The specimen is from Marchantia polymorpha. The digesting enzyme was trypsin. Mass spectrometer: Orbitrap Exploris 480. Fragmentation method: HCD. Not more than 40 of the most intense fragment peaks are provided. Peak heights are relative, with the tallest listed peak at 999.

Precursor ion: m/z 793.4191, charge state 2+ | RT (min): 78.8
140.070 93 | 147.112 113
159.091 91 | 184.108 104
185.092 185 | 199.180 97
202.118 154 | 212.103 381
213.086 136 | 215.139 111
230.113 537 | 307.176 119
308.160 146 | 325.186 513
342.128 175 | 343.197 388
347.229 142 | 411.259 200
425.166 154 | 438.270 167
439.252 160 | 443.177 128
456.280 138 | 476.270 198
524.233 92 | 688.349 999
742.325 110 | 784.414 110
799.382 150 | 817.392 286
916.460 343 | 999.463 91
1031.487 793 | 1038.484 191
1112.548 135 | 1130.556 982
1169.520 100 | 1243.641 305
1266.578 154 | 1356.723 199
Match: QTLIVDVEPDETVK
Conf.: secure
Mods: none | Monoisotopic mass: 1584.8247 Da | Error: -0.6 ppm | Share of listed intensity explained: 80% | Taxon: Marchantia polymorpha
Annotation: y1 = 147.112, a2 = 202.118, b2-H2O = 212.103, b2-NH3 = 213.086, internal TL = 215.139, b2 = 230.113, b3-H2O = 325.186, internal EPD = 342.128, b3 = 343.197, y3 = 347.229, b4-H2O = 438.270, b4-NH3 = 439.252, internal PDET = 443.177, b4 = 456.280, y4 = 476.270, y6 = 688.349, precursor-H2O++ = 784.414, y7-H2O = 799.382, y7 = 817.392, y8 = 916.460, y9 = 1031.487, y10-H2O = 1112.548, y10 = 1130.556, y11 = 1243.641, y12 = 1356.723